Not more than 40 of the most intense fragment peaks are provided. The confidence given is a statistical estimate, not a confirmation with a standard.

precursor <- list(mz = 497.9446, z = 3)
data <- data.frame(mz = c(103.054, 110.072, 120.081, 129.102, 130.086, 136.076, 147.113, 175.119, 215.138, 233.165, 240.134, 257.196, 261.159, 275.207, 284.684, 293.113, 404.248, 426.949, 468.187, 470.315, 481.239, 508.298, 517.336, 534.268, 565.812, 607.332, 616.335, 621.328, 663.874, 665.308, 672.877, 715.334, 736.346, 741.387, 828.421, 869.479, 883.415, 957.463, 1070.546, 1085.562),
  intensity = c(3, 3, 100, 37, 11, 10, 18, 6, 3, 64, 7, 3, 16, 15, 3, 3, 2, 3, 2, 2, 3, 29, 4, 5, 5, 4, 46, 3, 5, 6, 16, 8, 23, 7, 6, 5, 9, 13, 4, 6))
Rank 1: FLTDLRNDIEKK
Probability: 99%
Chemical formula: C66H110N18O21 | Intensity explained: 73% | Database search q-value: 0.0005 | Organism: Mus musculus | Order not fixed by the main ion series: L5-D8
Fragment ions: F immonium = 120.08, a_2 = 233.17, y_10(2+) = 616.34, y_1-18 = 129.10, y_8(2+) = 508.30, y_1 = 147.11, y_11(2+) = 672.88, b_2 = 261.16, y_2 = 275.21, y_1-17 = 130.09, y_9(2+) = 565.81, y_11-18(2+) = 663.87, y_4 = 517.34, y_10-18(2+) = 607.33, internal-LT = 215.14, y_2-18 = 257.20, y_3 = 404.25

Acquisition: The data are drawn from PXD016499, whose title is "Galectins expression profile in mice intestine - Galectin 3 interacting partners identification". The sample material stems from Mus musculus. Conditions of this sample: strain: C57BL/6; material: jejunum enterocytes. Digestion protease: trypsin. Fragmentation type: HCD.